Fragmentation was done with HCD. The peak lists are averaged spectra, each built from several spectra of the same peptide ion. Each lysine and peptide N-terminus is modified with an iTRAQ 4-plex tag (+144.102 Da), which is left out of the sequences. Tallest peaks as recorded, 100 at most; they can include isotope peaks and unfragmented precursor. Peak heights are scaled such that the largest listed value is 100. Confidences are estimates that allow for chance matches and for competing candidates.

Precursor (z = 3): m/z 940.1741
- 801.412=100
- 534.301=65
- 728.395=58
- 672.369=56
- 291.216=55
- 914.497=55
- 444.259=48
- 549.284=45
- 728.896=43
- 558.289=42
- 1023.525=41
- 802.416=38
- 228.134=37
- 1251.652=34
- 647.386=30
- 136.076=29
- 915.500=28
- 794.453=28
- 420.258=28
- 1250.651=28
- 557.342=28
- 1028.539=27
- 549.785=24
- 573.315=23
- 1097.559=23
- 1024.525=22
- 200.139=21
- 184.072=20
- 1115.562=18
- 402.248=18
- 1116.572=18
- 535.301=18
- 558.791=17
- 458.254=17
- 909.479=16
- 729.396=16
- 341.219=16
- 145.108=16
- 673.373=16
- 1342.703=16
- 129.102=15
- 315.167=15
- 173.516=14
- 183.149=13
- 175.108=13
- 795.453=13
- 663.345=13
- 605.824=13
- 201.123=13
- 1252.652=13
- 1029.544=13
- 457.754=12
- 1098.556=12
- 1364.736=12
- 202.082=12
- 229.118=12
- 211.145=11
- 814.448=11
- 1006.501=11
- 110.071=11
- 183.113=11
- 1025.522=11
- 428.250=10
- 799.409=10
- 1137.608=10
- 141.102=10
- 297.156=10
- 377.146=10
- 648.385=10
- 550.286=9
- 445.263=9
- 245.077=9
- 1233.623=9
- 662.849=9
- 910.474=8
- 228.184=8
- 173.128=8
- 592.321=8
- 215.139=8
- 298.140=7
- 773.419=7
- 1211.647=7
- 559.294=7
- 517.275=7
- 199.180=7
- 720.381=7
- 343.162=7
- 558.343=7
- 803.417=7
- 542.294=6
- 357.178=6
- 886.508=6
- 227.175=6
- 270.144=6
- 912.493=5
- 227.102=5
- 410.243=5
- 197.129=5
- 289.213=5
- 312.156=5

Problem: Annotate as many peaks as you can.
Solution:
145.108,cleaved tag
173.128,int. SL-CO
183.113,int. SL-H2O
184.072,int. NS-H2O
199.180,int. LI-CO
200.139,int. LN-CO
201.123,int. SL
202.082,int. NS
227.175,int. LI
228.134,int. LN
229.118,int. DI
245.077,int. DE
291.216,y1+
297.156,int. LNS-H2O
315.167,int. LNS
341.219,int. LNL
343.162,int. IND
357.178,int. ELN
377.146,int. NDF
402.248,y2-H2O+
420.258,y2+
428.250,int. LNSL
444.259,b3+
445.263,b3+ iso1
517.275,y3-NH3+
534.301,y3+
535.301,y3+ iso1
557.342,b4+
558.343,b4+ iso1
647.386,y4+
648.385,y4+ iso1
672.369,b5+
673.373,b5+ iso1
773.419,a6+
794.453,y5+
795.453,y5+ iso1
801.412,b6+
802.416,b6+ iso1
803.417,b6+ iso2
886.508,a7+
909.479,y6+
910.474,y6+ iso1
914.497,b7+
915.500,b7+ iso1
1006.501,y7-NH3+
1023.525,y7+
1024.525,y7+ iso1
1025.522,y7+ iso2
1028.539,b8+
1029.544,b8+ iso1
1097.559,b9-H2O+
1098.556,b9-H2O+ iso1
1115.562,b9+
1116.572,b9+ iso1
1233.623,y9-NH3+
1250.651,y9+
1251.652,y9+ iso1
1252.652,y9+ iso2
1342.703,b11+

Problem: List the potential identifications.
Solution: IADIDELNSLNLININDFINEK
Confidence: 0.99
Alternative assignments: none close

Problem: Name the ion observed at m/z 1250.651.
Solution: That's y9+ at m/z 1250.651, in other words the last 9 residues (NINDFINEK), charge 1+.

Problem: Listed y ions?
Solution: y1, y2, y3, y4, y5, y6, y7 and y9.